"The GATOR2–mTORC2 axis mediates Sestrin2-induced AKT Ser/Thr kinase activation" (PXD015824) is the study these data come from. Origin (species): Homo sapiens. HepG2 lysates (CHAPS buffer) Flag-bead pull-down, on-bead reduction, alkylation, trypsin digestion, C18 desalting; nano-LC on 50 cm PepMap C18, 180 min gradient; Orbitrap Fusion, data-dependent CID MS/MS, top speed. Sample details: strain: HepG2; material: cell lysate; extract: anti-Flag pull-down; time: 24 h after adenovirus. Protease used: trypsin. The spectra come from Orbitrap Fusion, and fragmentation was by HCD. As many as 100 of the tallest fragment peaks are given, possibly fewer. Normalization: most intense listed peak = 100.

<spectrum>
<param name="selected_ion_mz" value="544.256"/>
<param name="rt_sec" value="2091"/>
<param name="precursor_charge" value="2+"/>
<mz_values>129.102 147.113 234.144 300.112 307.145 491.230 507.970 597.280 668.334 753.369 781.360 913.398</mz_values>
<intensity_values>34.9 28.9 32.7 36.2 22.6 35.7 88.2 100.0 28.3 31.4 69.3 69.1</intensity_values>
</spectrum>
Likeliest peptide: C(pyrocam)RPVTPSC(cam)K
Reliability: likely
Lower-ranked matches: -
Peak identities: 129.102 y1-H2O, 147.113 y1, 300.112 b2, 307.145 y2, 491.230 y4, 597.280 b5, 753.369 a7, 781.360 b7